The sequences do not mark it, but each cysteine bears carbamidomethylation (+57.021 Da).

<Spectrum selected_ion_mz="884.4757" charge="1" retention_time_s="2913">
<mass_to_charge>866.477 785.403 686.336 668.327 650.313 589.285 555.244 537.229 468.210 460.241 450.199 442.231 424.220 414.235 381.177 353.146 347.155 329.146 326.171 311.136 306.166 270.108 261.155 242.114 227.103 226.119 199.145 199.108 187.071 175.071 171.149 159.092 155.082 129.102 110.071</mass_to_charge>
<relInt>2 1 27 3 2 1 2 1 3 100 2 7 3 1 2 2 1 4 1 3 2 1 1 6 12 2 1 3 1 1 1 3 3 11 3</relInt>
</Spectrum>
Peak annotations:
ion	m/z
y(5)	460.24
y(7)	686.34
int(PE)	227.10
y(5)-H2O	442.23
int(PGS)	242.11
int(PGSS)	329.15
int(PEPGS)	468.21
y(7)-H2O	668.33
int(PE-CO)	199.11
int(PG)	155.08
int(PEPG)	381.18
int(PEPGSS)	555.24
y(3)	306.17
y(8)	785.40
b(2)	199.15
y(6)	589.29
int(VPE)	326.17
int(SS)	175.07
a(2)	171.15
Possible sequences: {"VVPEPGSSL": 0.95}
Matched intensity: 83%
Backbone bonds with an ion: 5 of 8
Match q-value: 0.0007
Source protein: Dihydropyrimidinase-related protein 1 (CRMP1, Q14194)
Protein positions: 108-116
Precursor neutral mass: 883.468 Da
Residues whose order the peaks leave open: P5-G6, S7-L9

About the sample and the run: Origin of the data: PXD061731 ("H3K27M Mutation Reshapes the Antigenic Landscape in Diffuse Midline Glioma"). Material from Homo sapiens was analysed. The sample: strain: BT245; material: cells; genotype: H3K27M knockout (mutant H3F3A allele disrupted); health: diffuse midline glioma, H3K27-altered; treatment: untreated; medium: tumour stem medium; extract: HLA class I immunoprecipitation (W6/32). The experiment did not involve protease digestion of the sample. Mass spectrometer Orbitrap Exploris 480, fragmentation HCD.